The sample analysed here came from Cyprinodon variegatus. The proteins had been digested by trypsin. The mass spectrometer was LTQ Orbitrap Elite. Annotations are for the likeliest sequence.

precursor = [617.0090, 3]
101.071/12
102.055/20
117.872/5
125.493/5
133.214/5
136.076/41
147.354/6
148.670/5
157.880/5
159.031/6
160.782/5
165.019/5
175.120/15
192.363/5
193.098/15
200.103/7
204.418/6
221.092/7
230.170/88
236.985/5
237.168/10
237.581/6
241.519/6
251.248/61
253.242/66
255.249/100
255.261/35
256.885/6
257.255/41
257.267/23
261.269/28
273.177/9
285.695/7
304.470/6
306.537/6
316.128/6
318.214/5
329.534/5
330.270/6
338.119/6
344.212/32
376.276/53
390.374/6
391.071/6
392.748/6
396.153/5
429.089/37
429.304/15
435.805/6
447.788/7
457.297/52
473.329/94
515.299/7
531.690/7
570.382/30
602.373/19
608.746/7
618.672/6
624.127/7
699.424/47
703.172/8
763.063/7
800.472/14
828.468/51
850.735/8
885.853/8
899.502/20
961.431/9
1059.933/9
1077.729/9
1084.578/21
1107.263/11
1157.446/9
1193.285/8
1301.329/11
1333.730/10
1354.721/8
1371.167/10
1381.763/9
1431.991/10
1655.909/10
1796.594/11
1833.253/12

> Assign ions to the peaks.
376.28: y1 +K(tmt), 473.33: y2 +P, 237.17: y2^2, 602.37: y3 +E, 344.21: b1 +(tmt)-N, 457.30: b2 +I, 570.38: b3 +L, 699.42: b4 +E, 828.47: b5 +E, 899.50: b6 +A, 1084.58: b8 +QG, 429.30: a2, 800.47: a5, 101.07: immonium Q, 102.06: immonium E, 136.08: immonium Y, 230.17: cleaved tag

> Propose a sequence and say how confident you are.
1) (tmt)-NILEEAQGYEPK(tmt) (confidence 99%)

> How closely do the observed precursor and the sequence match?
The computed m/z is 617.0084; the error is therefore +0.9 ppm.

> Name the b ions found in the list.
b1, b2, b3, b4, b5, b6 and b8.

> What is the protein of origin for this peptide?
Coatomer subunit beta' (A0A3Q2EGM5), residues 835 to 846.

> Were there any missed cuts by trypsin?
No missed cleavages.